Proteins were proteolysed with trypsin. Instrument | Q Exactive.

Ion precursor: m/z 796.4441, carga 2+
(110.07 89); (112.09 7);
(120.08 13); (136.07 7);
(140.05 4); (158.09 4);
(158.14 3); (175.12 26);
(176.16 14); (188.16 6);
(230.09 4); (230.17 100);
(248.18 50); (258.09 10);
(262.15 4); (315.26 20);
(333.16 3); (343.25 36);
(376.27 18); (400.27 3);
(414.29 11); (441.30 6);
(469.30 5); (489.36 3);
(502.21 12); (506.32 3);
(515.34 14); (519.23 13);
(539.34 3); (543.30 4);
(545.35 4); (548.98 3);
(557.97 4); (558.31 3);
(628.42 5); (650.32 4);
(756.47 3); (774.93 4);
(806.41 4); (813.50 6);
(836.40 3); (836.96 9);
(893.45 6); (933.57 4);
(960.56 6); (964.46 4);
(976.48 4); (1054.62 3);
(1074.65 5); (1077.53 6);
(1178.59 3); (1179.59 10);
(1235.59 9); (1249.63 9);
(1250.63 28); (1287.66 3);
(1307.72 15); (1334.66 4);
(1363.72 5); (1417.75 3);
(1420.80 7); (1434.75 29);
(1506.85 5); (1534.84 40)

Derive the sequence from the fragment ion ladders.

Charge 2+ and m/z 796.4441 put the neutral mass of the precursor at 1590.874 Da.

For the y series, read from the C-terminus and start from water plus a proton (19.018):
y1 175.12: +156.10 = R
y2 262.15: +87.03 = S
y4 519.23: +257.08 = tentatively C(+57.02) + P, order unknown
y(n) 836.40: +317.17 = a gap, left open
y(n) 964.46: +128.06 = Q
y(n) 1077.53: +113.07 = L/I
y(n) 1178.59: +101.06 = T
y(n) 1249.63: +71.04 = A
MH+ - last y ion: 342.25 = L/I with the terminal +229.16

Stepping through the b ions from the N-terminus, beginning from a proton (1.007):
b1 343.25: +342.24 = L/I with the terminal +229.16
b2 414.29: +71.04 = A
b3 515.34: +101.05 = T
b4 628.42: +113.08 = L/I
b5 756.47: +128.05 = Q
b6 813.50: +57.03 = G
b7 960.56: +147.06 = F

b 960.56 plus y 519.23 differs from the neutral mass plus two protons by 113.10 = L/I

That gives [+229.1629]-LATLQGFL{257.08}SR; these steps do not settle the rest. L stands for leucine or isoleucine, which have the same mass.

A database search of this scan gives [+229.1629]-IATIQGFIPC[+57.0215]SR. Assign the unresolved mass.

257.08: PC[+57.0215], 257.083 by calculation
The peptide's calculated mass is 1590.875 Da.

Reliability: very high, 99%
Matched peaks: 112.09: imm. R-NH3, 120.08: imm. F, 158.09: y1-NH3, 175.12: y1, 230.17: tag ion, 262.15: y2, 315.26: a1, 333.16: int(QGF), 343.25: b1, 414.29: b2, 502.21: y4-NH3, 515.34: b3, 519.23: y4, 628.42: b4, 756.47: b5, 813.50: b6, 836.40: y7, 960.56: b7, 964.46: y8, 1077.53: y9, 1178.59: y10, 1249.63: y11